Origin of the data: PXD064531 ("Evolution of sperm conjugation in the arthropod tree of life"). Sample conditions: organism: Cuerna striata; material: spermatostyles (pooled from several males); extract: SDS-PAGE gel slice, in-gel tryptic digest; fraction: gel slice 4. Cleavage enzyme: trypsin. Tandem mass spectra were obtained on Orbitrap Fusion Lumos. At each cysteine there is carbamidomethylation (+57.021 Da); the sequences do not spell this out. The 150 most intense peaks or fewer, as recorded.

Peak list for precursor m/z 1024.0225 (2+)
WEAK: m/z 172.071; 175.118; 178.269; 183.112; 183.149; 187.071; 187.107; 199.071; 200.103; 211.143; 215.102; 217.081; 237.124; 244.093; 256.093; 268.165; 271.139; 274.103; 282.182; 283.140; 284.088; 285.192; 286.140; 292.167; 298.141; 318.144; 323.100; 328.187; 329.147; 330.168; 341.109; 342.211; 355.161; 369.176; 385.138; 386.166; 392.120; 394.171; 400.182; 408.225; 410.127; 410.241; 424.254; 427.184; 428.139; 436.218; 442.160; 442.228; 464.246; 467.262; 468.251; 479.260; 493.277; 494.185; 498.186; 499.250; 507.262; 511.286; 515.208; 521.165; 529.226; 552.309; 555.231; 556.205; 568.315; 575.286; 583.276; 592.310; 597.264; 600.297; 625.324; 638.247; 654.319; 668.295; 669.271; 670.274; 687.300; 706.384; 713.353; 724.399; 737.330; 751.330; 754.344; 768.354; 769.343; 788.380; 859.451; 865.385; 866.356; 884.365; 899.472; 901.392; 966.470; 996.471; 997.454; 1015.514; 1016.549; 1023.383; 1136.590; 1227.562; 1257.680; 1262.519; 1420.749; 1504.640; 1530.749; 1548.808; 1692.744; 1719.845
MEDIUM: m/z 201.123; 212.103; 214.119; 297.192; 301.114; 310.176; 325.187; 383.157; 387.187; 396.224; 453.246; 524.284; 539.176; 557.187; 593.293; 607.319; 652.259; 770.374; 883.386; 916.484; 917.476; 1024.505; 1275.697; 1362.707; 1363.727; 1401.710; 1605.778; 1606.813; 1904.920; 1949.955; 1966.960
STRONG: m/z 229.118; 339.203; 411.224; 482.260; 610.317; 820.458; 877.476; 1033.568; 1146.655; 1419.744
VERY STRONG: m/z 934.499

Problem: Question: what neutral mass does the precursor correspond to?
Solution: First m/z − 1.00728, then × 2: 2046.030 Da.

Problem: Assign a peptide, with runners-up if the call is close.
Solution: LDVNGEGSELVGGPLQATYK
Probability: 0.99
Close rivals: none close

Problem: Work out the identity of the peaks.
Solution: y(2) 310.176, y(3) 411.224, y(4) 482.260, y(5) 610.317, y(7) 820.458, y(8) 877.476, y(9) 934.499, y(10) 1033.568, y(11) 1146.655, y(12) 1275.697, y(13) 1362.707, y(14) 1419.744, y(15) 1548.808, y(17) 1719.845, b(2) 229.118, b(3) 328.187, b(4) 442.228, b(5) 499.250, b(9) 901.392, y(2)-H2O 292.167, y(4)-H2O 464.246, y(5)-H2O 592.310, y(5)-NH3 593.293, y(6)-NH3 706.384, y(9)-H2O 916.484, y(9)-NH3 917.476, y(10)-NH3 1016.549, y(12)-H2O 1257.680, b(7)-NH3 668.295, b(8)-H2O 754.344, b(9)-H2O 883.386, b(9)-NH3 884.365, b(10)-H2O 996.471, b(10)-NH3 997.454, a(2) 201.123, precursor-NH3^2 1015.514, internal NG 172.071, internal PL-CO 183.149, internal GE 187.071, internal DV-CO 187.107, internal SE-H2O 199.071, internal QA 200.103, internal PL 211.143, internal GGP 212.103, internal VN 214.119, internal DV 215.102, internal SE 217.081, internal GEG 244.093, internal EGS-H2O 256.093, internal GPL 268.165, internal VNG 271.139, internal EGS 274.103, internal NGE 301.114, internal GGPL 325.187, internal DVN 329.147, internal SEL 330.168, internal PLQ 339.203, internal DVNG 386.166, internal GSEL 387.187, internal GPLQ 396.224, internal VNGE 400.182, internal PLQA 410.241, internal PLQAT 511.286, y(14)+i 1420.749

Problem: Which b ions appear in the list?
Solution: b2, b3, b4, b5 and b9.

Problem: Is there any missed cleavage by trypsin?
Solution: No.

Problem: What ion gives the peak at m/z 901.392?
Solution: The peak at m/z 901.392 belongs to b(9), i.e. the first 9 residues (LDVNGEGSE), charge 1+.

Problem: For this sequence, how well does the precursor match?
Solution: The m/z calculates to 1024.0208, so the error is +1.7 ppm.